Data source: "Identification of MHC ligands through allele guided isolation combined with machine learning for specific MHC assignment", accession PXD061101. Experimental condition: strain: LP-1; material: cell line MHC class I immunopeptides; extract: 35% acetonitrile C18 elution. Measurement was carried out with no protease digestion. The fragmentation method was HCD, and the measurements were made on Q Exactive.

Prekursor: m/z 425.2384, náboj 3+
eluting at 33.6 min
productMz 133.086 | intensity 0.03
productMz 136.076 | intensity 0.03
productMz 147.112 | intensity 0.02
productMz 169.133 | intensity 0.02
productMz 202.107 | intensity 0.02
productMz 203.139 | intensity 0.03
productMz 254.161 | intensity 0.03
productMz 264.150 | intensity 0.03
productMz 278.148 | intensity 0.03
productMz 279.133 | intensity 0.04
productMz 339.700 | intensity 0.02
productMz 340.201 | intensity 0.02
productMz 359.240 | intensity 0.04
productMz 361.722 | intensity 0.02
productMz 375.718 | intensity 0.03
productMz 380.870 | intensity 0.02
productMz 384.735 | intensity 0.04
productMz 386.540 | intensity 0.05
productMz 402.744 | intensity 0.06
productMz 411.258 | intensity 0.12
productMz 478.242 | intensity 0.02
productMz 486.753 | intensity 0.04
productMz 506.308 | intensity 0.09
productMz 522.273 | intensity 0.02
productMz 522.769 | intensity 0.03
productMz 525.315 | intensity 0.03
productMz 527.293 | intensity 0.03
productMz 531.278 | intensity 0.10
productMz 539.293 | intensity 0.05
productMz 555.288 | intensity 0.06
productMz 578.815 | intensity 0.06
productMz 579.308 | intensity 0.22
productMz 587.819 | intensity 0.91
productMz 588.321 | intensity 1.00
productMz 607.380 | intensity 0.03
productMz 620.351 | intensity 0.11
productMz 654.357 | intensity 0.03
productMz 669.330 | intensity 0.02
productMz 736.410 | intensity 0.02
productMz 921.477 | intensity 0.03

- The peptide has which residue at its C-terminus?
  L/I, leucine or isoleucine.

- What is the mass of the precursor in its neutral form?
  1272.693 Da = 3 × (m/z − 1.00728).

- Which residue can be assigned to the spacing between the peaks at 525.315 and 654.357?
  The observed gap, 129.042, agrees with the residue mass of glutamate (E), 129.043.

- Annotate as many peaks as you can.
  203.139,y2
359.240,y3
506.308,y4
620.351,y5
921.477,y8
539.293,y9++
587.819,y10++
525.315,b5
654.357,b6
578.815,y10-H2O++
579.308,y10-NH3++
169.133,a2
254.161,internal PR
555.288,internal PRTAE
669.330,internal PRTAEN
588.321,y10++ 13C

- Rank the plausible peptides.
  VPRTAENFRAL
Posterior probability: 99%

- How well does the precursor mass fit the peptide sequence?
  Since the calculated m/z is 425.2386, the error works out to -0.4 ppm.

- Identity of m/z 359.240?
  What appears at m/z 359.240 is y3, namely the last 3 residues (RAL), charge 1+.